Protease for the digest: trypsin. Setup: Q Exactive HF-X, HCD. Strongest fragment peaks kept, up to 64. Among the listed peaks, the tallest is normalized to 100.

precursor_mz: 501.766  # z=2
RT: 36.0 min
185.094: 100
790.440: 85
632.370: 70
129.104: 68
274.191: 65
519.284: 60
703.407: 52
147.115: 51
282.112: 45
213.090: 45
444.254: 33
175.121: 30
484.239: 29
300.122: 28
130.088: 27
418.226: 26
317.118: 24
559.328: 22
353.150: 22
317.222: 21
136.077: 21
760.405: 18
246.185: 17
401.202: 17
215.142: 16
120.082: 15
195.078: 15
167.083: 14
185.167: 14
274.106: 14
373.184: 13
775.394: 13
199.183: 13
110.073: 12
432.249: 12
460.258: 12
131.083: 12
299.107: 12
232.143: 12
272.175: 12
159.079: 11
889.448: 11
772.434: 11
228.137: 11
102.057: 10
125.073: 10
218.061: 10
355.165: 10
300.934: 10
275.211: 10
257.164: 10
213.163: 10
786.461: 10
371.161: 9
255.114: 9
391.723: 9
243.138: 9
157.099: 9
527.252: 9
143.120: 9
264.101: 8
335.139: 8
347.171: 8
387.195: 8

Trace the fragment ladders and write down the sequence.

Precursor at m/z 501.766 and 2+, hence neutral mass 1001.517 Da.

y series from the C-terminal end, starting value H2O + H+ (19.018):
y1 147.115: +128.097 = K
y2 246.185: +99.070 = V
y3 317.222: +71.037 = A
y4 432.249: +115.027 = D
y5 519.284: +87.035 = S
y6 632.370: +113.086 = L/I
y7 703.407: +71.037 = A
y8 790.440: +87.033 = S
Subtracting the last y ion from MH+: 212.08 = maybe D + P; order not shown

b-ion series, N-terminus onward, starting at 1.007 (a proton):
b2 213.090: +212.083 = maybe D + P; order not shown
b3 300.122: +87.032 = S
b4 371.161: +71.039 = A

That gives [212.083]SALSDAVK; these steps do not settle the rest. Leu and Ile weigh the same, so both are written L.

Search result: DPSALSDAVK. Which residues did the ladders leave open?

212.083: DP, 212.080 by calculation
Whole peptide: calculated 1001.503 Da, measured 1001.517.

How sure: high
Ions assigned: 129.104 is y1-18; 130.088 is y1-17; 131.083 is int(SA-28); 147.115 is y1; 159.079 is int(SA); 185.094 is a2; 195.078 is b2-18; 213.090 is b2; 246.185 is y2; 274.106 is int(SDA); 282.112 is b3-18; 300.122 is b3; 317.222 is y3; 353.150 is b4-18; 371.161 is b4; 387.195 is int(ALSD); 432.249 is y4; 444.254 is y9(2+); 519.284 is y5; 632.370 is y6; 703.407 is y7; 772.434 is y8-18; 790.440 is y8